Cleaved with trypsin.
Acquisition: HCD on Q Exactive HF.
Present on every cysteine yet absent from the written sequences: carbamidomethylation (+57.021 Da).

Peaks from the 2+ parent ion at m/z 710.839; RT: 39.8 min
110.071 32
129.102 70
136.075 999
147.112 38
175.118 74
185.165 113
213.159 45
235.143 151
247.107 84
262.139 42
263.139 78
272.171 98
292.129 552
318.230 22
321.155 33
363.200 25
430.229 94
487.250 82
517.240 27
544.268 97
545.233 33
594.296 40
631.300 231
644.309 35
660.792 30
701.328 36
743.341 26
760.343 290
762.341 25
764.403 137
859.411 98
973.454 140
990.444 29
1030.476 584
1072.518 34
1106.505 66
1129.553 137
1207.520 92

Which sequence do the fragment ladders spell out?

The neutral mass of the precursor (m/z 710.839, 2+) is 1419.663 Da.

Start at 19.018 (water plus a proton) and follow the y series from the C-terminus:
y1 147.112: +128.094 = K
y2 262.139: +115.027 = D
y4 430.229: +168.090 = perhaps A + P (order unknown)
y5 487.250: +57.021 = G
y6 544.268: +57.018 = G
y7 631.300: +87.032 = S
y8 760.343: +129.043 = E
y9 859.411: +99.068 = V
y10 973.454: +114.043 = N
y11 1030.476: +57.022 = G
y12 1129.553: +99.077 = V
Taking the last y ion from MH+ leaves 291.12 = perhaps Q + Y (order unknown)

Combined: [gap 291.12]VGNVESGG[gap 168.090]DK. These steps give only the mass of each gap.

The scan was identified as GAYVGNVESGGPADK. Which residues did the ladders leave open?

- GAY: calculated 291.122, observed 291.12
- PA: calculated 168.090, observed 168.090
Whole peptide: calculated 1419.663 Da, measured 1419.663.

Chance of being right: 0.99
Fragment assignments: 129.10 is y1-H2O, 136.08 is imm. Y, 147.11 is y1, 235.14 is YV-CO internal, 262.14 is y2, 263.14 is YV internal, 292.13 is b3, 430.23 is y4, 487.25 is y5, 544.27 is y6, 545.23 is b6-NH3, 631.30 is y7, 760.34 is y8, 859.41 is y9, 973.45 is y10, 1030.48 is y11, 1129.55 is y12